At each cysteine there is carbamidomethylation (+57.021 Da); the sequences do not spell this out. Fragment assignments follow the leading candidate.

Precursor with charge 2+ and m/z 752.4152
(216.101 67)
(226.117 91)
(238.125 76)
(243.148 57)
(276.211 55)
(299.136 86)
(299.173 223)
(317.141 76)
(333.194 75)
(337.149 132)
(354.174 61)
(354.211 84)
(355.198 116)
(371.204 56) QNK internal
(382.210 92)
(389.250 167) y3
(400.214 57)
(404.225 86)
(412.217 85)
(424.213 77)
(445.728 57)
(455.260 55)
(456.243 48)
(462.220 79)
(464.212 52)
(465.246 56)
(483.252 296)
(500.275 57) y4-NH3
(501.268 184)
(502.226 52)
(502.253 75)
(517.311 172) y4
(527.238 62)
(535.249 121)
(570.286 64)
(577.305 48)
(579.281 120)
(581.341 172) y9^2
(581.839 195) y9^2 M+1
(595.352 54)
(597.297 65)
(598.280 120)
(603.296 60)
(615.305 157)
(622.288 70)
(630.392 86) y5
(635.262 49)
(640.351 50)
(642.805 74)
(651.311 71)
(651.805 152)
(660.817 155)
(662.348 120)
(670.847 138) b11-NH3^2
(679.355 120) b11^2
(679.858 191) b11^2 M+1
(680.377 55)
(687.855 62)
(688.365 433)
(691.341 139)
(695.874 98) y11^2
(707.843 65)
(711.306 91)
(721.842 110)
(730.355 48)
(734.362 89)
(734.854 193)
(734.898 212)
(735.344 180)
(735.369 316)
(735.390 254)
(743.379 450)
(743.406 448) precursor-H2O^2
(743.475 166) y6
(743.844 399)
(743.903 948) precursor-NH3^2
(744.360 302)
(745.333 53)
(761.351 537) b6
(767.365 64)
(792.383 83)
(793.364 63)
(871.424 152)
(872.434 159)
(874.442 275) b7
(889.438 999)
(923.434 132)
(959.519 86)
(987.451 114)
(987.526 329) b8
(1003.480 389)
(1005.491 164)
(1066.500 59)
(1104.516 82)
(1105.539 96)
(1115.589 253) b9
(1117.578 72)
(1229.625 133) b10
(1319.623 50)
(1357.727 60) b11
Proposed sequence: LNDRFDILQNKK 99%
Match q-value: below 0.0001
Residues whose order the peaks leave open: N2-D3, R4-D6
Further peaks fit a co-eluting peptide: ALNTTNPTGTEAWK (2+, m/z 752.37): b3 299.173, y2 333.194, y3 404.225, b5 501.268, b6 615.305, y6 691.341, y7 792.383, y8 889.438, y9 1003.480, y12 1319.623

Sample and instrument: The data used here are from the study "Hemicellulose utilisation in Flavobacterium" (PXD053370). The sample material stems from Flavobacterium sp. F52. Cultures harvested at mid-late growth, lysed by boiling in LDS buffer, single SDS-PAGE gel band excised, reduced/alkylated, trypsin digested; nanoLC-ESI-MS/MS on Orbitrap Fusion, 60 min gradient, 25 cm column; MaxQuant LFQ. Conditions of this sample: strain: DSM2064 (UW101); material: whole cells; medium: minimal A medium with xyloglucan. The proteins were cleaved with trypsin. Data acquired on Orbitrap Fusion.